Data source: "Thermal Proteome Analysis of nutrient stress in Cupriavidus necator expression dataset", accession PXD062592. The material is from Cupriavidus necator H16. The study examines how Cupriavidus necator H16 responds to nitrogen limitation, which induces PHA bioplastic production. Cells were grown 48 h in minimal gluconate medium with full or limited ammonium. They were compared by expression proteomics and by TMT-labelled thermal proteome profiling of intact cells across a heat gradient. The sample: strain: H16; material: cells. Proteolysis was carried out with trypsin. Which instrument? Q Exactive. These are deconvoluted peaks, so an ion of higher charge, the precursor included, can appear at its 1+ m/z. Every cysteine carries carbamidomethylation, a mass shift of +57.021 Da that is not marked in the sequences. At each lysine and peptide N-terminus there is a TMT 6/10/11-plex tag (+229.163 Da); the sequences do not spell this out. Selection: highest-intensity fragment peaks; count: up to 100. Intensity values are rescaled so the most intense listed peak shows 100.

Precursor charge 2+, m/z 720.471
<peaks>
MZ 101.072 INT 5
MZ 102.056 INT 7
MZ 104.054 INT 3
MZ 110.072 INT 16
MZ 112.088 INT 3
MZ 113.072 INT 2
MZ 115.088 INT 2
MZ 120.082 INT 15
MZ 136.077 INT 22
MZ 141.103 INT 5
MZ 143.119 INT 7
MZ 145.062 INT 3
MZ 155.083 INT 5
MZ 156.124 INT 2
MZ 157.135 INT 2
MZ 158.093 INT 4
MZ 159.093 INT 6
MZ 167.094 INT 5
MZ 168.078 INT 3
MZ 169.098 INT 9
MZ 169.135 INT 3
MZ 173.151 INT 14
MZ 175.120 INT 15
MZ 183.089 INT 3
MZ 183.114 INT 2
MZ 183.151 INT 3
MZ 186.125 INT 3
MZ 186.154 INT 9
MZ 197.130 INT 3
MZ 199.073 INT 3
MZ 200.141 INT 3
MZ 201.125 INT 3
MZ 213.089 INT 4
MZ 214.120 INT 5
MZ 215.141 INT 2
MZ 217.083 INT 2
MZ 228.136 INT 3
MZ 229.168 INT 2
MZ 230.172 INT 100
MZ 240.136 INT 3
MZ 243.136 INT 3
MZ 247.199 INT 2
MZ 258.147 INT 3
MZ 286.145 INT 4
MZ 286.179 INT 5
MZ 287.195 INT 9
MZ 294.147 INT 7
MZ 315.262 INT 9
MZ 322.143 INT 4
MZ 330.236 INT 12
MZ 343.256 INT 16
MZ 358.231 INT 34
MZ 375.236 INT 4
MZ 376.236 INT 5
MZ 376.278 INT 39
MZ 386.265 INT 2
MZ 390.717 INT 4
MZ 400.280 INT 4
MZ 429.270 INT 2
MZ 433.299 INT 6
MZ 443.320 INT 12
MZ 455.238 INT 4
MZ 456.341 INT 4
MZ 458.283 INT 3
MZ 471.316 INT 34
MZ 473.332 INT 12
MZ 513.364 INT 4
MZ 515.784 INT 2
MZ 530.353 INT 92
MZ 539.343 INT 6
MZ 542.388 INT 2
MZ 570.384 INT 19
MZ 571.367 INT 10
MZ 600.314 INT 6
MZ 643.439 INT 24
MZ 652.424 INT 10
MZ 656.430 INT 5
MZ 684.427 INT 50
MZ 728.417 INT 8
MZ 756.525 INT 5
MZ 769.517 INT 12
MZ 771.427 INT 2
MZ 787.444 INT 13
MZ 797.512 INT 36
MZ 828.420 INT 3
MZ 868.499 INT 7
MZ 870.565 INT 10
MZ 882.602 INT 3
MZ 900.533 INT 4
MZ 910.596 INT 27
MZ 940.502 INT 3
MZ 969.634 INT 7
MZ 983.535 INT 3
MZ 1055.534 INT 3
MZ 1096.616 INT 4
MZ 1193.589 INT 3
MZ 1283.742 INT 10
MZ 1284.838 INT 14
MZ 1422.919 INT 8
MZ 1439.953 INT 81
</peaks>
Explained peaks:
mz,ion
230.172,intact tag
530.353,y3
684.427,b5
376.278,y1
797.512,b6
471.316,b3
358.231,b2
910.596,b7
643.439,y4
570.384,b4
443.320,a3
769.517,a6
330.236,a2
870.565,y6
287.195,b1
969.634,y7
433.299,y2
656.430,a5
756.525,y5
882.602,a7
542.388,a4
Sequence: GAIVNILPGK
Confidence in the match: confident
Mods: only the fixed ones
Calculated mass: 1438.9277 Da
Bonds covered: 9 of 9
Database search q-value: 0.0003
Observed mass: 1438.927 Da